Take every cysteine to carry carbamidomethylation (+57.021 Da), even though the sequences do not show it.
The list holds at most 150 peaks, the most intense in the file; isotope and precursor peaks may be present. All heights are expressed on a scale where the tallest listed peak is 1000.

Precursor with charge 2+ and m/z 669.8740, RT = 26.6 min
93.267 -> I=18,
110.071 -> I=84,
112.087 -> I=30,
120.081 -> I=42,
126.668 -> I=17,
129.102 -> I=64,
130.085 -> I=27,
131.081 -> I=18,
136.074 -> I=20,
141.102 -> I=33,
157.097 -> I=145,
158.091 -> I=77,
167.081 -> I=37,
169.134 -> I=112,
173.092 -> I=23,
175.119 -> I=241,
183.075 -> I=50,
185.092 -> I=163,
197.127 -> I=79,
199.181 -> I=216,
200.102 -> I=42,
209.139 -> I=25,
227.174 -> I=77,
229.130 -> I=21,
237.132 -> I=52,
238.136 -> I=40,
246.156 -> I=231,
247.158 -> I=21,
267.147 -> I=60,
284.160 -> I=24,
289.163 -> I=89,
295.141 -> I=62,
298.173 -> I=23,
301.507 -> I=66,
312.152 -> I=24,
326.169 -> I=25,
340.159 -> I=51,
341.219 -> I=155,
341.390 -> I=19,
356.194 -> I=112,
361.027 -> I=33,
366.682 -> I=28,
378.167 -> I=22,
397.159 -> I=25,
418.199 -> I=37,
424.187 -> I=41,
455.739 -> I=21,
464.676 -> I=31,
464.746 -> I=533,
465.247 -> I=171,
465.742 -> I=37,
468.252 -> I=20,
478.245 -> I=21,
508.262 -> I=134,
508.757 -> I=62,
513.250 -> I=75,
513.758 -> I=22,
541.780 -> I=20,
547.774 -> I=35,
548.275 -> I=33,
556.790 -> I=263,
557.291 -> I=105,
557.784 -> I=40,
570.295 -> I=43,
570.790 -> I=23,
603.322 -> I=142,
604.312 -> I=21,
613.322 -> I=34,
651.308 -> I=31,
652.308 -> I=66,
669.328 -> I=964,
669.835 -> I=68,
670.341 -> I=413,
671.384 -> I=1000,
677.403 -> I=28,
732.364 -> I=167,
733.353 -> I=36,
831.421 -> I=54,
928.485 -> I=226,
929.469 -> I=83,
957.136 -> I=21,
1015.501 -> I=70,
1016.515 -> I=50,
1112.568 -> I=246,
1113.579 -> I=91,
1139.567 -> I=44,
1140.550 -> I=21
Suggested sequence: ILPSPVEGKENR
Confidence: secure, 99%
Error: +2.3 ppm; Bond coverage: 10 of 11; Precursor neutral mass: 1337.733 Da; Order not fixed by the main ion series: G8-K9
Labelled peaks: 112.09 Imm-R-NH3, 157.10 int. PS-CO, 158.09 y1-NH3, 167.08 int. PS-H2O, 169.13 int. PV-CO, 175.12 y1, 185.09 int. PS, 197.13 int. PV, 199.18 a2, 227.17 b2, 284.16 int. SPV, 289.16 y2, 326.17 int. PVE, 366.68 y6 2+, 418.20 y3, 455.74 y8-H2O 2+, 464.75 y8 2+, 465.25 y8 2+ iso1, 508.26 y9 2+, 547.77 y10-H2O 2+, 548.28 y10-H2O 2+ iso1, 556.79 y10 2+, 557.29 y10 2+ iso1, 603.32 y5, 613.32 y11 2+, 732.36 y6, 831.42 y7, 928.49 y8, 1015.50 y9, 1112.57 y10, 1113.58 y10 iso1

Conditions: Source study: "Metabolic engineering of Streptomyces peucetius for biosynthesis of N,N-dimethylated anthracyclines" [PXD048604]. The sample derives from Streptomyces peucetius subsp. caesius. Enzyme: trypsin. Peptides were fragmented with HCD and the spectra were recorded on Q Exactive HF.